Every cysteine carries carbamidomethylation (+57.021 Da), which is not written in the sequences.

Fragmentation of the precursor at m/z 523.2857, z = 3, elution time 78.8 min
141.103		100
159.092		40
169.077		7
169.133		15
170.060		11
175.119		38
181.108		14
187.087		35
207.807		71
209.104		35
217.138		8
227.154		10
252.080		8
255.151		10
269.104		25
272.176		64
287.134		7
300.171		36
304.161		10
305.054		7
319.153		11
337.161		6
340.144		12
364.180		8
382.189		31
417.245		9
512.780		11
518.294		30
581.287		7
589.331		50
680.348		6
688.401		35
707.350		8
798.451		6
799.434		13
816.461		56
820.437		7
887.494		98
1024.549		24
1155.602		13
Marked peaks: [(887.49, "y8"), (272.18, "a2"), (816.46, "y7"), (589.33, "y5"), (159.09, "immonium W"), (175.12, "y1"), (300.17, "b2"), (688.40, "y6"), (209.10, "int HA"), (382.19, "int LMH"), (518.29, "y4"), (269.10, "int MH"), (1024.55, "y9"), (181.11, "int HA-CO"), (1155.60, "y10"), (799.43, "y7-NH3"), (340.14, "int MHA"), (512.78, "y9²⁺"), (304.16, "y2"), (417.25, "y3"), (287.13, "y2-NH3"), (798.45, "y7-H2O"), (337.16, "int HAQ")]
Proposed peptide: LWLMHAQVATIER
Confidence in the match: 99%
Molecular formula: C71H114N20O18S
Cleavages seen: 11 of 12
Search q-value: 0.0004
Residues the ladder does not order: L1-W2

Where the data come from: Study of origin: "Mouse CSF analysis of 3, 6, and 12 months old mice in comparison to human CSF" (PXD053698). The study covers Homo sapiens and Mus musculus. Sample details: clinical group: no history of neurological disease; material: cerebrospinal fluid. Protein digestion was performed with trypsin. MS2 spectra: HCD, acquired on Q Exactive.